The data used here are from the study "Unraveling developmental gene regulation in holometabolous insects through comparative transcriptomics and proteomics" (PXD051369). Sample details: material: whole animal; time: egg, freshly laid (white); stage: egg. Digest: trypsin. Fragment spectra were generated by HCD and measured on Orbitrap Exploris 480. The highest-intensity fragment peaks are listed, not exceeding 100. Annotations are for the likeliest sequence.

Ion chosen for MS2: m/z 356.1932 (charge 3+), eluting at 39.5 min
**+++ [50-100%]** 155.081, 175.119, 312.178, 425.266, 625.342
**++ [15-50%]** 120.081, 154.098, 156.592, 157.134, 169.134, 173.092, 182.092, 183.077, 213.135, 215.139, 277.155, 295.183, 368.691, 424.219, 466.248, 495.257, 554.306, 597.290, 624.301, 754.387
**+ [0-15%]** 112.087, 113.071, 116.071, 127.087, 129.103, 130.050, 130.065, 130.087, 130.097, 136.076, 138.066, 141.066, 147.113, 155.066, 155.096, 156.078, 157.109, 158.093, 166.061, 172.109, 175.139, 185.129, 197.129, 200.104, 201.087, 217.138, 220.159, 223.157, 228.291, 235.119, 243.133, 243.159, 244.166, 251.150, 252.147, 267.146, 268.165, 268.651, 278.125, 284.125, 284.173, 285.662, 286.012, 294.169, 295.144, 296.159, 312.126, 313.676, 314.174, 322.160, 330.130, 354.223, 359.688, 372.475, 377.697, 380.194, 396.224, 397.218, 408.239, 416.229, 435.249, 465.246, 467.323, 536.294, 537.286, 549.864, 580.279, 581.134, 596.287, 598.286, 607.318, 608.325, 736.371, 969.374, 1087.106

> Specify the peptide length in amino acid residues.
Residue count: 9.

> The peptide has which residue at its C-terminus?
R (arginine).

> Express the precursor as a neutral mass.
1065.558 Da. Working: subtract the proton mass 1.00728 from the m/z, then multiply by 3.

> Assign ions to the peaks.
mz,ion
112.087,Imm-R-17
156.592,y2^2
157.109,y1-18
157.134,internal-AI-28
158.093,y1-17
172.109,a2
173.092,internal-EA-28
175.119,y1
182.092,b2-18
183.077,b2-17
185.129,internal-AI
200.104,b2
201.087,internal-EA
213.135,y3^2
215.139,internal-IE-28
223.157,internal-IH-28
243.133,internal-IE
251.150,internal-IH
268.651,y4-18^2
294.169,y2-18
296.159,b3-17
312.178,y2
314.174,internal-AIE
330.130,internal-EAE
368.691,y6-18^2
377.697,y6^2
380.194,internal-EIH
408.239,y3-17
424.219,b4-18
425.266,y3
495.257,b5-18
536.294,y4-18
554.306,y4
624.301,b6-18
625.342,y5
736.371,y6-18
754.387,y6

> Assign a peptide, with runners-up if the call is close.
QAIEAEIHR
Reliability: 99%

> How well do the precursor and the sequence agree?
The calculated value is m/z 356.1928, and the resulting error is +1.0 ppm.

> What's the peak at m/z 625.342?
Ion y5 is the peak at m/z 625.342: the last 5 residues (AEIHR), charge 1+.